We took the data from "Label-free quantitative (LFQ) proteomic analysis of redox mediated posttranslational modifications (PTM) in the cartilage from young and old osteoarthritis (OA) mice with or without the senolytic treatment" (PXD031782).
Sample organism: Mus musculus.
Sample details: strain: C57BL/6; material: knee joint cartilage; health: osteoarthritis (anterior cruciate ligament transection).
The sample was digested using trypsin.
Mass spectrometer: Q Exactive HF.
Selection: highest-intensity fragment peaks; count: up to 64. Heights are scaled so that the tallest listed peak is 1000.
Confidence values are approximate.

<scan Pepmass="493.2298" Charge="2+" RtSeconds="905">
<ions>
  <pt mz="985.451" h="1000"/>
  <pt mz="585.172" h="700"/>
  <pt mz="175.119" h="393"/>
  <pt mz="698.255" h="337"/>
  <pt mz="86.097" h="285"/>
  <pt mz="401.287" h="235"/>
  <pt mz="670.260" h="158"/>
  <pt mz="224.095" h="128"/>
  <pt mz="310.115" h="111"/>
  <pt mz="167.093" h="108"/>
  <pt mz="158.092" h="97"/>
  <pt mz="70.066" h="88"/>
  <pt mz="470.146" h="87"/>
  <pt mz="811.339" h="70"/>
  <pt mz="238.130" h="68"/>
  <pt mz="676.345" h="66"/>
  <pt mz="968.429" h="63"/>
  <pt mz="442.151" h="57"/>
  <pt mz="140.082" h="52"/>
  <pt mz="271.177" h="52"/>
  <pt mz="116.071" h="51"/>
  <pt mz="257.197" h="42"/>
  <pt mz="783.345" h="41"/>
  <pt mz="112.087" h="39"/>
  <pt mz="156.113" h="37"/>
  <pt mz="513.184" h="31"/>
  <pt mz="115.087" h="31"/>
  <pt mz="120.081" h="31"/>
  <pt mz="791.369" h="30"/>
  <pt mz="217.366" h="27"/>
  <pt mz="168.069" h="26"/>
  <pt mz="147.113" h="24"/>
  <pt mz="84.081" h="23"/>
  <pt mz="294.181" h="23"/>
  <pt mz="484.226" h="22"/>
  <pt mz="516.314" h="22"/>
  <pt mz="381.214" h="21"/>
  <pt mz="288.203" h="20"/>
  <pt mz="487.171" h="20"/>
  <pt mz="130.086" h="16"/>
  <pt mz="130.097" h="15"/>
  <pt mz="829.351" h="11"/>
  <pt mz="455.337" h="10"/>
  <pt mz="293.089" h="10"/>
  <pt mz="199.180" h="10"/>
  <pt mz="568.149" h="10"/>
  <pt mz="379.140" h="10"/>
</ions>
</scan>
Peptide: [Carbamidomethyl]-HDC[Carbamidomethyl]DLLR (confidence 0.80) or H[Carbamidomethyl]DC[Carbamidomethyl]DLLR (confidence 0.10)
The site of the modification is ambiguous.
Measured neutral mass: 984.445 Da
Fragment annotation (first sequence):
m/z 86.097: imm L/I
m/z 112.087: imm R-NH3
m/z 158.092: y1-NH3
m/z 167.093: a1
m/z 175.119: y1
m/z 271.177: y2-NH3
m/z 288.203: y2
m/z 293.089: b4^2
m/z 310.115: b2
m/z 401.287: y3
m/z 442.151: a3
m/z 470.146: b3
m/z 484.226: prec-H2O^2
m/z 516.314: y4
m/z 585.172: b4
m/z 670.260: a5
m/z 676.345: y5
m/z 698.255: b5
m/z 783.345: a6
m/z 791.369: y6
m/z 811.339: b6
m/z 985.451: prec